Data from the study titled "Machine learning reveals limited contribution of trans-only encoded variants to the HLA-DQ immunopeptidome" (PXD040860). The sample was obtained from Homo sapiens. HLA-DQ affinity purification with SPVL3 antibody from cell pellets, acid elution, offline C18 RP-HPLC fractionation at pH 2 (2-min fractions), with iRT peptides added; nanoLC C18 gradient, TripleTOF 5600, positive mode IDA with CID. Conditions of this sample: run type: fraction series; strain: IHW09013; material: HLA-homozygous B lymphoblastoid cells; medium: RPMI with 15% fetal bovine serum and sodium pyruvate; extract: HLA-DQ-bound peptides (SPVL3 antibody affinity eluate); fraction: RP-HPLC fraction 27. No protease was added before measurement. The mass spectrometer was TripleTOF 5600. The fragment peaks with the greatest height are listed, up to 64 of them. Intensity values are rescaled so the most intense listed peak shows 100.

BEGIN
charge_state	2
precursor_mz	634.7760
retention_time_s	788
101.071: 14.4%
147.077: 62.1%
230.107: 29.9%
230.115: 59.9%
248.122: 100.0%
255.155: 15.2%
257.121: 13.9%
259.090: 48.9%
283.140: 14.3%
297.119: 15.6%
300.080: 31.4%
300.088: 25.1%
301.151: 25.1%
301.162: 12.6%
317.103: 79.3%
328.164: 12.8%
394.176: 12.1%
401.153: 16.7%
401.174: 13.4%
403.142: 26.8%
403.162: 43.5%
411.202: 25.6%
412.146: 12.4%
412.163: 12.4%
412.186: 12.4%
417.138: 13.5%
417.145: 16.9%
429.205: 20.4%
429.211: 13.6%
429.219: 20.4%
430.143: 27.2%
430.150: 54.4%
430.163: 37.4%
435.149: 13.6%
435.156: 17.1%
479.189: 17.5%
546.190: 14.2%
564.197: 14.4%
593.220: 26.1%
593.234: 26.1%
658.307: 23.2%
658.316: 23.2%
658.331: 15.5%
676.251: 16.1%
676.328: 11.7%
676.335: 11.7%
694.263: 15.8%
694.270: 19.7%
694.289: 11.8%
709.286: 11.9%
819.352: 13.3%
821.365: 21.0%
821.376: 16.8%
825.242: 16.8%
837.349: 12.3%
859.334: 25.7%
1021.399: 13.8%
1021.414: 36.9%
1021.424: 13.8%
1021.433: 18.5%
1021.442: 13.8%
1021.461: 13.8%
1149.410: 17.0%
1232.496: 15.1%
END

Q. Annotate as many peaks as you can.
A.
- 248.122: y2
- 147.077: y1
- 230.115: y2-H2O
- 430.163: b4
- 593.220: b5
- 301.151: y3-H2O
- 658.316: y6-H2O
- 694.270: b6
- 821.376: y7-H2O
- 297.119: b3-H2O
- 101.071: immonium Q
- 1021.424: b9
- 429.211: y4-H2O
- 328.164: QQA internal
- 412.146: b4-H2O
- 676.328: y6

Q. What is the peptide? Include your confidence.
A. [Acetyl]-ASNDYTQQATQ
Est. probability: 0.99
Competing matches: none found

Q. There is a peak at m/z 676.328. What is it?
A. At m/z 676.328 the ion is y6, which denotes the last 6 residues (TQQATQ), charge 1+.